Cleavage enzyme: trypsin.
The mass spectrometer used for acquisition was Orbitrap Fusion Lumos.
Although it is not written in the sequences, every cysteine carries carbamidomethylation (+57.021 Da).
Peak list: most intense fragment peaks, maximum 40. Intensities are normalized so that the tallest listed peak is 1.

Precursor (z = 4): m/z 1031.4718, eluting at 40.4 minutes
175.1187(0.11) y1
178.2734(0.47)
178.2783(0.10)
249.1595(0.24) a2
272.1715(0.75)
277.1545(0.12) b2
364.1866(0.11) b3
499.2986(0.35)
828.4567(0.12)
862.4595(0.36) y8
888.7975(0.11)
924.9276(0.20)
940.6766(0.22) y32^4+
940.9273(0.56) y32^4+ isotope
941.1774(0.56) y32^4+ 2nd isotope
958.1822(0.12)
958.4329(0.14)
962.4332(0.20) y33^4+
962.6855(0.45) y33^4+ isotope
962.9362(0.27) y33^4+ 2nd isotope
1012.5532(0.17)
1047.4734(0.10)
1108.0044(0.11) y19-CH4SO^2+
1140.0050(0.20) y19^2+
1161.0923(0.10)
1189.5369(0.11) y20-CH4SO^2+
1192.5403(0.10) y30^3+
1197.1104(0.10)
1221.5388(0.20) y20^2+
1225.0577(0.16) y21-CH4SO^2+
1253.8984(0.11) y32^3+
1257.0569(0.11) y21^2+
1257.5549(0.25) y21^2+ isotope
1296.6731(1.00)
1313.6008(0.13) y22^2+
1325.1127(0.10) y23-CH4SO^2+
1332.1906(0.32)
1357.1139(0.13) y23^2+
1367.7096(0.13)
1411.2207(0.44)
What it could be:
1) LYSPSSQQYQDISIAYGEHLM[+15.9949]QEHM[+15.9949]YEPAGLMFAR: 90%
Modifications: oxidation on M21 and oxidation on M25; Calculated monoisotopic mass: 4121.8598 Da; Mass error: -0.4 ppm; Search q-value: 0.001; Residues the ladder does not order: L1-Y2, P4-S5, S6-I12, G17-E27, P28-A34